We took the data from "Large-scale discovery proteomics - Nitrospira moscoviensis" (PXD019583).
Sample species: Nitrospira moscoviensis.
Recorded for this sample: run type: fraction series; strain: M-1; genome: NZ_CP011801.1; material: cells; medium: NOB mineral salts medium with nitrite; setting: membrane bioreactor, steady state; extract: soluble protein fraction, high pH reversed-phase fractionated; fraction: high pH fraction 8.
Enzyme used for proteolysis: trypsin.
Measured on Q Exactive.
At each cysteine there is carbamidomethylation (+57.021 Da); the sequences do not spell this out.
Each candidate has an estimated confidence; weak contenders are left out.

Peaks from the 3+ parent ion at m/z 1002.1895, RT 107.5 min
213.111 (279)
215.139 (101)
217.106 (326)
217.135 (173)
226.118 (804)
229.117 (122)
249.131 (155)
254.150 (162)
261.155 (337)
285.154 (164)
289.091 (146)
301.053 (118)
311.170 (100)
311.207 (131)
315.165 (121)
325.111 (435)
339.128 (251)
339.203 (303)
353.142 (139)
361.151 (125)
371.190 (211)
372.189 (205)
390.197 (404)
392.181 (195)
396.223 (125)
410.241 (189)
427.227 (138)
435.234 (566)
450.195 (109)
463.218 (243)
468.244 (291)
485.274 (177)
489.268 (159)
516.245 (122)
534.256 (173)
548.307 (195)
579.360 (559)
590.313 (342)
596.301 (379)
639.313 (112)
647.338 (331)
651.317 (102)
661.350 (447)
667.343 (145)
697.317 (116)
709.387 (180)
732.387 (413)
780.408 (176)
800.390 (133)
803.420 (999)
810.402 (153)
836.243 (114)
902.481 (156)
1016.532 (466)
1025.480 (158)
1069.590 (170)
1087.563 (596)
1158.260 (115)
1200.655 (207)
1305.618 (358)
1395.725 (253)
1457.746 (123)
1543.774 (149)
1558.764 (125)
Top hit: ALYDLAYNTIAPQIEQIANVAAATVEGGK
Assignment confidence: high
Modified residues: none; Organism: Nitrospira moscoviensis
Ions assigned: 261.155 (y3), 285.154 (internal ANV), 315.165 (internal AAAT), 339.203 (internal PQI), 371.190 (internal QIE), 372.189 (y4-18), 390.197 (y4), 392.181 (internal LYD), 410.241 (internal IAPQ), 427.227 (internal QIAN), 450.195 (internal AYNT), 463.218 (b4), 468.244 (internal PQIE), 489.268 (y5), 590.313 (y6), 596.301 (internal PQIEQ), 647.338 (b6), 661.350 (y7), 709.387 (internal PQIEQI), 732.387 (y8), 803.420 (y9), 810.402 (b7), 1016.532 (y11), 1025.480 (b9), 1087.563 (y12), 1200.655 (y13), 1457.746 (y15)